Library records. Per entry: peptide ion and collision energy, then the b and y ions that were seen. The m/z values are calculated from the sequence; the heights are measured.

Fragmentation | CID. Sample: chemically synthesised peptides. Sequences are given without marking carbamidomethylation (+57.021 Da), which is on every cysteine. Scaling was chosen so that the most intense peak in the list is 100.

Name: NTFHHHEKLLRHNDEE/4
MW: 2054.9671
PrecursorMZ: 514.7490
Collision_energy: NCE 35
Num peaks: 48
148.060 2 y1
213.100 1 b5+++
216.098 3 b2
258.786 6 b6+++
267.116 1 y6+++
277.103 1 y2
319.146 1 b5++
322.120 1 y5++
342.505 1 y8+++
363.166 1 b3
382.193 1 b9+++
385.204 1 y9+++
387.675 1 b6++
392.130 1 y3
400.170 1 y6++
419.888 1 b10+++
428.218 1 y10+++
452.196 3 b7++
456.712 1 y7++
473.904 27 y11+++
500.225 3 b4
506.173 40 y4
516.244 1 b8++
519.590 1 y12+++
555.622 4 b13+++
572.786 1 b9++
577.302 3 y9++
614.299 50 y14+++
629.328 1 b10++
637.284 100 b5
641.823 7 y10++
643.232 4 y5
707.379 2 b11++
710.352 2 y11++
774.343 2 b6
775.908 1 b12++
778.882 3 y12++
799.333 1 y6
847.411 3 y13++
890.443 1 b14++
903.386 1 b7
912.417 1 y7
920.945 1 y14++
954.964 1 b15++
1025.501 1 y8
1144.565 1 b9
1153.596 1 y9
1282.639 1 y10

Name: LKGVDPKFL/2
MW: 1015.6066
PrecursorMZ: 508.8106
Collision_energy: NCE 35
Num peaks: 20
242.186 26 b2
257.155 1 b5++
279.170 27 y2
299.208 2 b3
310.176 1 y5++
359.710 1 y6++
388.221 1 y7++
398.276 8 b4
407.265 6 y3
443.263 37 b8++
452.269 29 y8++
504.318 1 y4
513.303 79 b5
610.356 1 b6
619.345 14 y5
718.413 3 y6
738.451 38 b7
775.435 100 y7
885.519 3 b8
903.530 2 y8

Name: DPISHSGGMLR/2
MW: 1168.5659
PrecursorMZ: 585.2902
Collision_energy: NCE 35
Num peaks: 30
175.119 2 y1
213.087 4 b2
267.147 1 y5++
275.635 1 b5++
288.203 2 y2
310.663 1 y6++
319.151 1 b6++
326.171 11 b3
347.661 1 b7++
376.172 1 b8++
379.192 12 y7++
413.203 8 b4
419.243 2 y3
422.708 34 y8++
441.692 1 b9++
476.265 4 y4
479.250 26 y9++
498.234 1 b10++
533.286 30 y5
550.262 9 b5
620.318 56 y6
637.294 11 b6
694.315 2 b7
751.337 1 b8
757.377 55 y7
844.409 100 y8
882.377 3 b9
957.493 9 y9
995.461 6 b10
1054.546 1 y10

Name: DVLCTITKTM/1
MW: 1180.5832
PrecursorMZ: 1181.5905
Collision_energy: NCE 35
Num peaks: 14
328.187 1 b3
379.201 1 y3
480.249 14 y4
488.217 3 b4
589.265 10 b5
593.333 9 y5
694.380 14 y6
702.349 13 b6
803.397 21 b7
854.411 8 y7
931.492 9 b8
967.495 7 y8
1032.539 100 b9
1066.563 10 y9

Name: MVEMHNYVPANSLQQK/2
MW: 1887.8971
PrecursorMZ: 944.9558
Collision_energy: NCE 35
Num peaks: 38
275.171 1 y2
360.159 2 b3
403.230 1 y3
443.243 1 y8++
491.199 1 b4
492.777 1 y9++
516.314 1 y4
551.246 1 b9++
574.309 1 y10++
603.346 3 y5
628.258 6 b5
631.330 1 y11++
687.302 1 b12++
699.860 9 y12++
717.389 3 y6
742.301 8 b6
765.380 6 y13++
788.426 2 y7
807.874 1 b14++
829.901 5 y14++
871.903 2 b15++
879.436 1 y15++
885.479 100 y8
905.364 21 b7
984.547 19 y9
1004.433 71 b8
1101.486 1 b9
1147.611 15 y10
1172.523 2 b10
1261.654 19 y11
1286.566 3 b11
1373.598 2 b12
1398.712 6 y12
1486.682 2 b13
1529.753 1 y13
1614.740 4 b14
1658.796 1 y14
1742.799 1 b15

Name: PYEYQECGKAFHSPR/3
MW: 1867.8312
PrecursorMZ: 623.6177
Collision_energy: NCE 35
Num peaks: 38
175.119 1 y1
248.635 2 y4++
261.123 13 b2
272.172 2 y2
357.688 2 y6++
359.204 6 y3
390.166 8 b3
421.735 1 y7++
450.246 2 y8++
496.263 8 y4
530.261 12 y9++
553.229 5 b4
578.242 2 b9++
594.783 9 y10++
613.761 3 b10++
643.331 8 y5
658.812 7 y11++
681.288 3 b5
687.295 3 b11++
714.368 9 y6
740.344 42 y12++
755.825 4 b12++
799.341 1 b13++
804.865 100 y13++
810.330 3 b6
842.463 1 y7
847.867 1 b14++
886.396 50 y14++
899.485 2 y8
970.361 1 b7
1027.383 1 b8
1059.515 2 y9
1155.478 1 b9
1188.558 1 y10
1226.515 1 b10
1316.616 1 y11
1373.583 1 b11
1479.680 1 y12

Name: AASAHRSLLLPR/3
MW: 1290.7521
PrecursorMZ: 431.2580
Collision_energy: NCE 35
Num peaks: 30
143.081 4 b2
175.119 1 y1
193.132 1 y3++
219.608 1 b5++
230.114 2 b3
249.674 1 y4++
272.172 3 y2
297.659 2 b6++
301.151 1 b4
306.216 1 y5++
341.175 3 b7++
349.732 1 y6++
385.256 6 y3
397.717 10 b8++
427.782 1 y7++
438.210 1 b5
454.259 3 b9++
496.312 16 y8++
498.340 11 y4
510.801 1 b10++
531.830 13 y9++
559.327 1 b11++
575.346 100 y10++
594.311 1 b6
610.865 4 y11++
611.424 5 y5
681.343 1 b7
698.456 2 y6
794.427 1 b8
907.511 1 b9

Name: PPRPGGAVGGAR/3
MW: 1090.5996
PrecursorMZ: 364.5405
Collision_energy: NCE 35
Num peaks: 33
152.092 1 y3++
175.119 2 y1
176.111 1 b3++
180.603 1 y4++
195.113 1 b2
224.637 1 b4++
230.137 1 y5++
246.156 1 y2
253.148 1 b5++
281.658 1 b6++
294.167 1 y7++
303.178 4 y3
317.177 5 b7++
351.214 1 b3
360.199 2 y4
371.204 1 y9++
395.222 1 b9++
423.733 1 b10++
448.267 1 b4
449.254 3 y10++
459.251 3 b11++
459.267 3 y5
497.781 100 y11++
505.288 1 b5
530.305 1 y6
562.310 1 b6
587.326 1 y7
633.347 6 b7
644.347 1 y8
732.415 1 b8
741.400 1 y9
789.437 1 b9
846.458 1 b10

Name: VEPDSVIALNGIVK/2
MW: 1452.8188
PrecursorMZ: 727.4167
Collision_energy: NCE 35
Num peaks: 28
229.118 1 b2
246.181 1 y2
326.171 1 b3
359.265 1 y3
414.271 1 y8++
416.287 2 y4
441.198 1 b4
463.805 1 y9++
507.321 1 y10++
528.230 1 b5
530.330 6 y5
613.361 100 y12++
627.298 8 b6
643.414 5 y6
677.882 1 y13++
714.451 7 y7
740.383 2 b7
811.420 3 b8
827.535 13 y8
924.504 4 b9
926.603 1 y9
1013.635 2 y10
1038.547 2 b10
1095.568 1 b11
1128.662 1 y11
1208.652 1 b12
1225.715 10 y12
1307.721 2 b13

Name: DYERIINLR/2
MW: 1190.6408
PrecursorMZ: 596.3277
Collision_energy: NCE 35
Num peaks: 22
175.119 1 y1
258.169 1 y4++
279.098 1 b2
282.624 1 b4++
288.203 1 y2
339.166 1 b5++
392.761 16 y6++
402.246 4 y3
408.140 1 b3
452.730 1 b7++
457.283 2 y7++
509.272 1 b8++
515.330 7 y4
538.814 100 y8++
564.241 3 b4
628.414 8 y5
677.325 2 b5
784.515 1 y6
790.409 4 b6
904.452 4 b7
913.558 1 y7
1017.536 4 b8

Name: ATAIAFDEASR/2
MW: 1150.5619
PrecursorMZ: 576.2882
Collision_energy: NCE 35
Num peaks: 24
173.092 1 b2
175.119 2 y1
244.129 6 b3
262.151 8 y2
289.132 1 y5++
333.188 8 y3
357.213 21 b4
362.667 1 y6++
398.185 1 y7++
428.250 25 b5
454.727 3 y8++
462.231 15 y4
490.246 18 y9++
540.770 2 y10++
577.258 1 y5
690.346 5 b7
724.326 84 y6
795.363 100 y7
819.388 4 b8
890.425 8 b9
908.447 17 y8
977.457 4 b10
979.484 14 y9
1080.532 1 y10

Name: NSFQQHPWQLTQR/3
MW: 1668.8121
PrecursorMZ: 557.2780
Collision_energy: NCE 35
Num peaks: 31
175.119 1 y1
202.082 7 b2
259.158 1 y4++
303.178 2 y2
323.188 1 y5++
349.151 8 b3
371.667 1 b6++
404.225 4 y3
416.227 1 y6++
420.193 1 b7++
464.754 20 y7++
477.209 2 b4
513.233 8 b8++
517.309 10 y4
533.283 17 y8++
577.262 2 b9++
597.312 25 y9++
605.268 1 b5
633.804 1 b10++
645.368 3 y5
661.342 39 y10++
684.328 1 b11++
734.876 100 y11++
742.327 3 b6
748.357 1 b12++
778.392 11 y12++
831.447 1 y6
839.379 1 b7
928.500 2 y7
1025.459 1 b8
1065.559 1 y8